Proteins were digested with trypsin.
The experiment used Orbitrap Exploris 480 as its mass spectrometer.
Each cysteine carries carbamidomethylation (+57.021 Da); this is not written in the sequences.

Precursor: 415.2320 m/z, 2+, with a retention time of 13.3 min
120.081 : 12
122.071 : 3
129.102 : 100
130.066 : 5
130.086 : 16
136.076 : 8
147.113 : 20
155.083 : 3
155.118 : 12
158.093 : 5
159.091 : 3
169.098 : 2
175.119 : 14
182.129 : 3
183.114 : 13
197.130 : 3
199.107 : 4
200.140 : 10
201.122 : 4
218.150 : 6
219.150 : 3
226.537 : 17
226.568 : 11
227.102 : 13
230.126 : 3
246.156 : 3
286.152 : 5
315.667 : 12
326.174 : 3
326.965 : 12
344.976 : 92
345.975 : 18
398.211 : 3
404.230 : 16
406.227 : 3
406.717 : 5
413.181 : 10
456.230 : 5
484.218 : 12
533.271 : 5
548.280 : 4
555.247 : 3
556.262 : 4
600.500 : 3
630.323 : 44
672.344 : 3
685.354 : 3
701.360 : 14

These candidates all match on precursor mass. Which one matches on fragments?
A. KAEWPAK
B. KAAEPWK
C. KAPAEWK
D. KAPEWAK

Best fit: D
Matches among the b and y ions: 6 for A, 5 for B, 6 for C and 8 for D.

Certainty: secure, 99%
Annotated peaks: 147.113 -> y1, 218.150 -> y2, 404.230 -> y3, 533.271 -> y4, 630.323 -> y5, 315.667 -> y5(2+), 701.360 -> y6, 200.140 -> b2, 129.102 -> y1-H2O, 130.086 -> y1-NH3, 201.122 -> y2-NH3, 182.129 -> b2-H2O, 183.114 -> b2-NH3, 406.227 -> p-H2O(2+), 406.717 -> p-NH3(2+), 413.181 -> int(PEW), 484.218 -> int(APEW), 159.091 -> W immonium